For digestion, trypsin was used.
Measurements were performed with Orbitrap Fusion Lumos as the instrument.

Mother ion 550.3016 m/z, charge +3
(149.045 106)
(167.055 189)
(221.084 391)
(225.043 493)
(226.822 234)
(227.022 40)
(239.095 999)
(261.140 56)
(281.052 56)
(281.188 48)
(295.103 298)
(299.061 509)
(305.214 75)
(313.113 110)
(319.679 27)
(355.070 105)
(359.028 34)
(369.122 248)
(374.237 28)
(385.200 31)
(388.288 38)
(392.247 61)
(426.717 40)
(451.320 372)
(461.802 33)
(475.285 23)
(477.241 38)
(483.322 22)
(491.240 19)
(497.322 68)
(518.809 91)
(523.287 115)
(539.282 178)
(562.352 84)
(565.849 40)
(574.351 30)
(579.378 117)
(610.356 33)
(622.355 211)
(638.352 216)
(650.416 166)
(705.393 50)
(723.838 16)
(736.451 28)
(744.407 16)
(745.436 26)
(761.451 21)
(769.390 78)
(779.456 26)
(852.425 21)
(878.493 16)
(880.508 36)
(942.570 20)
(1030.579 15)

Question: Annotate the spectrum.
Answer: 451.320 = y1 | 579.378 = y2 | 650.416 = y3 | 779.456 = y4 | 880.508 = y5 | 392.247 = b1 | 539.282 = b2 | 638.352 = b3 | 769.390 = b4 | 562.352 = y2-NH3 | 761.451 = y4-H2O | 475.285 = b2-CH4SO | 574.351 = b3-CH4SO | 705.393 = b4-CH4SO | 852.425 = b5-H2O | 610.356 = a3 | 305.214 = cleaved tag

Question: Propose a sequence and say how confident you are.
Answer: (tmtpro)-SM(ox)VMTEAQK(tmtpro)
Estimated confidence: 0.90
Also possible: (tmtpro)-SMVM(ox)TEAQK(tmtpro) (0.05)

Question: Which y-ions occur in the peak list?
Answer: y1, y2, y3, y4 and y5.